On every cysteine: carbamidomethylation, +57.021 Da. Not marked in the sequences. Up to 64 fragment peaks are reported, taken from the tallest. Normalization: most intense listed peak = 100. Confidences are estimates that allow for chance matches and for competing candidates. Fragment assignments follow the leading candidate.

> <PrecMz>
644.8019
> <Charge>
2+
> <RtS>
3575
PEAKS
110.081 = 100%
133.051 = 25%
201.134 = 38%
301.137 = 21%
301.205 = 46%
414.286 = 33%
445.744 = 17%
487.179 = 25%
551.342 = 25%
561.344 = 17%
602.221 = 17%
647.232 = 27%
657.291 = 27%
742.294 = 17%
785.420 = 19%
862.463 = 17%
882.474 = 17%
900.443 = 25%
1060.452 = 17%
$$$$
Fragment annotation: 414.29 (y4); 551.34 (y5 +H); 785.42 (y7 +AY); 900.44 (y8 +D); 1060.45 (y9 +C); 882.47 (y8-18)
Top hit: EVCDAYHLGPK (99%)
Matched intensity: 26%; Source protein: Transcriptional regulatory protein FlgR (flgR, O25408); Protein's organism: Helicobacter pylori; Residues the ladder does not order: E1-V2, A5-Y6, L8-K11

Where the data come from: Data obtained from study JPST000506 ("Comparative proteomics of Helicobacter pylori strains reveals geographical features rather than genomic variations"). Sample details: organism: Helicobacter pylori. Digestion was done with trypsin.